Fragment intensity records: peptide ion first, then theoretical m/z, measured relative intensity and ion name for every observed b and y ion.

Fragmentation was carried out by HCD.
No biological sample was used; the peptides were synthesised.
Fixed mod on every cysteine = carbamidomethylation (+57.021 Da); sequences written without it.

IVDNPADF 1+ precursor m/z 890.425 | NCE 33
166.086:6.0 <y1>
213.160:28.0 <b2>
281.113:14.0 <y2>
328.187:20.0 <b3>
352.150:7.0 <y3>
442.230:19.0 <b4>
449.203:100.0 <y4>
539.282:7.0 <b5>
563.246:5.0 <y5>
610.320:4.0 <b6>
725.346:4.0 <b7>

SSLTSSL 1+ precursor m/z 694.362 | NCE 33
132.102:10.5 <y1>
175.071:56.2 <b2>
219.134:77.2 <y2>
288.155:59.7 <b3>
306.166:21.1 <y3>
389.203:100.0 <b4>
407.214:22.8 <y4>
476.235:10.5 <b5>
520.298:5.3 <y5>
563.267:7.0 <b6>

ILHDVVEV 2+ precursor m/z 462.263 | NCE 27
118.086:75.0 <y1>
227.175:1.0 <b2>
247.129:14.6 <y2>
289.668:4.2 <b5²⁺>
339.203:3.1 <b6²⁺>
364.234:11.5 <b3>
403.724:6.2 <b7²⁺>
479.261:31.2 <b4>
578.330:90.6 <b5>
677.398:100.0 <b6>
806.441:82.3 <b7>

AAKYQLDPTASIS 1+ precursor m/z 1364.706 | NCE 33
143.081:4.0 <b2>
219.134:3.0 <y2>
271.176:31.0 <b3>
377.203:3.0 <y4>
434.240:84.0 <b4>
562.298:53.0 <b5>
575.304:34.0 <y6>
675.382:56.0 <b6>
690.330:3.0 <y7>
790.409:100.0 <b7>
887.462:2.0 <b8>
988.510:8.0 <b9>
1059.547:14.0 <b10>
1146.579:9.0 <b11>
1222.631:3.0 <y11>
1259.663:5.0 <b12>

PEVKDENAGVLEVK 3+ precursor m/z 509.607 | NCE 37
147.113:74.0 <y1>
227.103:79.0 <b2>
244.658:3.0 <y4²⁺>
246.181:100.0 <y2>
285.150:4.0 <b5²⁺>
326.171:45.0 <b3>
349.671:16.0 <b6²⁺>
358.221:7.0 <y7²⁺>
375.224:24.0 <y3>
406.693:8.0 <b7²⁺>
442.211:3.0 <b8²⁺>
470.722:14.0 <b9²⁺>
488.308:66.0 <y4>
520.256:4.0 <b10²⁺>
569.293:12.0 <b5>
587.376:18.0 <y5>
601.325:15.0 <y11²⁺>
644.398:76.0 <y6>
698.336:31.0 <b6>
715.435:23.0 <y7>
812.378:8.0 <b7>
829.478:7.0 <y8>
940.437:25.0 <b9>
958.520:8.0 <y9>
1039.505:15.0 <b10>
1073.547:14.0 <y10>

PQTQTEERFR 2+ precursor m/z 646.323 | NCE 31
175.119:74.0 <y1>
226.119:100.0 <b2>
322.187:30.0 <y2>
327.166:27.0 <b3>
478.288:50.0 <y3>
533.767:32.0 <y8²⁺>
556.273:10.0 <b5>
597.797:47.0 <y9²⁺>
607.331:38.0 <y4>
685.315:15.0 <b6>
736.374:14.0 <y5>
837.421:13.0 <y6>
970.459:20.0 <b8>
1066.528:40.0 <y8>
1117.527:18.0 <b9>

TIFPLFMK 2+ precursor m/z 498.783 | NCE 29
147.113:5.0 <y1>
215.139:49.0 <b2>
278.153:4.0 <y2>
318.183:9.0 <y5²⁺>
362.207:3.0 <b3>
391.717:17.0 <y6²⁺>
425.222:13.0 <y3>
538.306:7.0 <y4>
635.359:48.0 <y5>
719.413:3.0 <b6>
782.427:100.0 <y6>
895.511:2.0 <y7>

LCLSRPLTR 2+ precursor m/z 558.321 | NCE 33
175.119:100.0 <y1>
274.122:83.0 <b2>
276.167:6.0 <y2>
321.706:3.0 <y5²⁺>
364.200:2.0 <b6²⁺>
365.222:6.0 <y6²⁺>
387.206:8.0 <b3>
421.764:18.0 <y7²⁺>
471.266:4.0 <b8²⁺>
474.238:3.0 <b4>
486.303:67.0 <y4>
501.779:23.0 <y8²⁺>
630.339:30.0 <b5>
642.405:2.0 <y5>
727.392:2.0 <b6>
729.437:4.0 <y6>
840.476:8.0 <b7>
842.521:5.0 <y7>
941.524:28.0 <b8>

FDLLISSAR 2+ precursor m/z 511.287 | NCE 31
175.119:8.0 <y1>
246.156:3.0 <y2>
263.103:44.0 <b2>
333.188:14.0 <y3>
376.187:49.0 <b3>
420.220:73.0 <y4>
489.271:10.0 <b4>
533.304:100.0 <y5>
646.388:54.0 <y6>
759.472:41.0 <y7>
874.499:19.0 <y8>

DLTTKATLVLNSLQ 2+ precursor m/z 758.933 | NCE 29
147.076:100.0 <y1>
229.118:12.0 <b2>
260.160:43.0 <y2>
330.166:7.0 <b3>
347.193:15.0 <y3>
422.742:3.0 <b8²⁺>
431.214:2.0 <b4>
461.235:15.0 <y4>
472.277:12.0 <b9²⁺>
528.819:13.0 <b10²⁺>
559.309:4.0 <b5>
574.320:24.0 <y5>
585.840:8.0 <b11²⁺>
629.356:42.0 <b12²⁺>
630.346:13.0 <b6>
673.388:9.0 <y6>
731.393:13.0 <b7>
786.472:2.0 <y7>
844.477:25.0 <b8>
943.546:59.0 <b9>
958.557:1.0 <y9>
1056.630:26.0 <b10>
1086.652:2.0 <y10>
1170.673:8.0 <b11>
1187.699:2.0 <y11>
1257.705:10.0 <b12>
1288.747:1.0 <y12>
1370.789:4.0 <b13>

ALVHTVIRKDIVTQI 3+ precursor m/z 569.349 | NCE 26
132.102:55.0 <y1>
185.128:35.0 <b2>
260.160:15.0 <y2>
284.197:8.0 <b3>
361.208:9.0 <y3>
421.256:8.0 <b4>
522.303:4.0 <b5>
567.343:13.0 <b10²⁺>
621.372:4.0 <b6>
623.885:12.0 <b11²⁺>
643.396:10.0 <y11²⁺>
673.419:58.0 <b12²⁺>
711.925:34.0 <y12²⁺>
723.943:60.0 <b13²⁺>
761.459:28.0 <y13²⁺>
787.972:100.0 <b14²⁺>

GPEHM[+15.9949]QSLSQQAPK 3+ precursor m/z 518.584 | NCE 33
147.113:9.0 <y1>
155.081:7.0 <b2>
244.166:42.0 <y2>
284.124:2.0 <b3>
284.613:3.0 <b5²⁺>
315.203:16.0 <y3>
329.680:4.0 <y6²⁺>
348.642:2.0 <b6²⁺>
386.222:2.0 <y7²⁺>
392.158:13.0 <b7²⁺>
421.183:4.0 <b4>
443.261:12.0 <y4>
448.700:3.0 <b8²⁺>
492.216:3.0 <b9²⁺>
556.245:1.0 <b10²⁺>
568.218:4.0 <b5>
571.320:14.0 <y5>
620.275:3.0 <b11²⁺>
635.814:3.0 <y11²⁺>
658.352:100.0 <y6>
696.277:6.0 <b6>
700.335:3.0 <y12²⁺>
771.436:24.0 <y7>
783.309:16.0 <b7>
858.468:9.0 <y8>
896.393:5.0 <b8>
983.425:2.0 <b9>

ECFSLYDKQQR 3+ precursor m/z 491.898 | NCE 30
175.119:12.0 <y1>
280.169:11.0 <y4²⁺>
290.081:8.0 <b2>
303.178:9.0 <y2>
337.683:9.0 <y5²⁺>
419.214:57.0 <y6²⁺>
431.236:23.0 <y3>
475.756:46.0 <y7²⁺>
519.272:100.0 <y8²⁺>
559.331:30.0 <y4>
592.807:91.0 <y9²⁺>
672.822:7.0 <y10²⁺>
674.358:44.0 <y5>
837.421:49.0 <y6>
950.505:11.0 <y7>
1037.537:7.0 <y8>